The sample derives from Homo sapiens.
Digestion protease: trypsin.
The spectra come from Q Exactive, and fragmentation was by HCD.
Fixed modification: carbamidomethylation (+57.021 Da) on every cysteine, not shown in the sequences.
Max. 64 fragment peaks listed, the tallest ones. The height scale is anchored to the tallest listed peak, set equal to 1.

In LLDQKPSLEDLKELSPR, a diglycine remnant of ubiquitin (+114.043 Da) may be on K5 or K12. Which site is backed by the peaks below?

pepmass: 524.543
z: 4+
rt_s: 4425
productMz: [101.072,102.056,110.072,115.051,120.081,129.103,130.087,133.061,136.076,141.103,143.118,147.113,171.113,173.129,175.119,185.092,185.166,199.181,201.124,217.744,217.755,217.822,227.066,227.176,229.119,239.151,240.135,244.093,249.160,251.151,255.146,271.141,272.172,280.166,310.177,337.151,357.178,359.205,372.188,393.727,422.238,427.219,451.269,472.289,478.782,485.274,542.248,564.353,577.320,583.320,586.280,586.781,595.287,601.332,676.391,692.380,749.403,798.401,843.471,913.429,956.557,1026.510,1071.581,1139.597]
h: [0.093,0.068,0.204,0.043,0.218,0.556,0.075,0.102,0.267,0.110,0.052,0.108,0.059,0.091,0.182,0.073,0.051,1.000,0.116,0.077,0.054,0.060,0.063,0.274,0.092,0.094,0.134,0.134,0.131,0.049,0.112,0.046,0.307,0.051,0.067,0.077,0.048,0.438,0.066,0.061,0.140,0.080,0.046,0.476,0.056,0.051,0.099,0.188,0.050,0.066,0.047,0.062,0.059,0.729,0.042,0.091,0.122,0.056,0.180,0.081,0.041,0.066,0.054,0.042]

Compatible with y(6)++ at 422.238, y(12)++ at 749.403 and y(6) at 843.471: K12. Not compatible: K5. Position of the modification: K12. Written out: LLDQKPSLEDLK(+114.04)ELSPR.

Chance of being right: 99%
Peak assignments:
175.12  y(1) +R
272.17  y(2) +P
359.21  y(3) +S
472.29  y(4) +L
601.33  y(5) +E
843.47  y(6) +K(+114.04)
422.24  y(6)++
956.56  y(7) +L
478.78  y(7)++
1071.58  y(8) +D
749.40  y(12)++
227.18  b(2) +LL
1139.60  b(10)
255.15  y(2)-NH3
583.32  y(5)-H2O
199.18  a(2)
173.13  SL-CO internal
185.09  PS internal
201.12  SL internal
229.12  LD internal
244.09  DQ internal
357.18  LDQ internal
372.19  K(+114.04)E internal
427.22  PSLE internal
485.27  LK(+114.04)E internal
542.25  PSLED internal
101.07  immonium Q
102.06  immonium E